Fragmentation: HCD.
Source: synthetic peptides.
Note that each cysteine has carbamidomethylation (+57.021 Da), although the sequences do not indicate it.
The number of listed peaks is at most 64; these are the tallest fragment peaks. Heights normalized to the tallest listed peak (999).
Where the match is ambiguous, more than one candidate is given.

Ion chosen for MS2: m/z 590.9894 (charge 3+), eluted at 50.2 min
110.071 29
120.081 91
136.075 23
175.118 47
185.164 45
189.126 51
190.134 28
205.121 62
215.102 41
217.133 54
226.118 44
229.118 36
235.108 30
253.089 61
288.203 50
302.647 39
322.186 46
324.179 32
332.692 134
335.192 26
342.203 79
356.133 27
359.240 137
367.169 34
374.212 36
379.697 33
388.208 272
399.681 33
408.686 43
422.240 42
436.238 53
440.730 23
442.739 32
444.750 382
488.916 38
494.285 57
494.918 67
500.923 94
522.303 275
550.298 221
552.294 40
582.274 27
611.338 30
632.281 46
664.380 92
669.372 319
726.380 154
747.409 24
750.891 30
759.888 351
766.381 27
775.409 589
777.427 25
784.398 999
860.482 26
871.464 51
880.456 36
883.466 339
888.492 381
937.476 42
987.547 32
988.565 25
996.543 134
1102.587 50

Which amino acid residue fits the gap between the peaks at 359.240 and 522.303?
The observed gap, 163.063, agrees with the residue mass of tyrosine (Y), 163.063.

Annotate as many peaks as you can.
y1 +R at 175.118, y2 +L at 288.203, y3 +A at 359.240, y4 +Y at 522.303, y5 +F at 669.372, y5^2+ at 335.192, y6 +D at 784.398, y7 +V at 883.466, y8 +L at 996.543, y10^2+ +PQ at 611.338, b3 +ALH at 322.186, b5 +LD at 550.298, b6^2+ +P at 324.179, b7 +Q at 775.409, b7^2+ at 388.208, b8 +L at 888.492, b8^2+ at 444.750, b9^2+ +V at 494.285, b10 +D at 1102.587, y6-18 at 766.381, b7-17^2+ at 379.697, b8-17 at 871.464, b8-17^2+ at 436.238, internal VD at 215.102, internal PQ at 226.118, internal LD at 229.118, internal YA at 235.108, immonium H at 110.071, immonium F at 120.081, immonium Y at 136.075

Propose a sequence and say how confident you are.
ALHLDPQLVDFYALR (prob. 99%)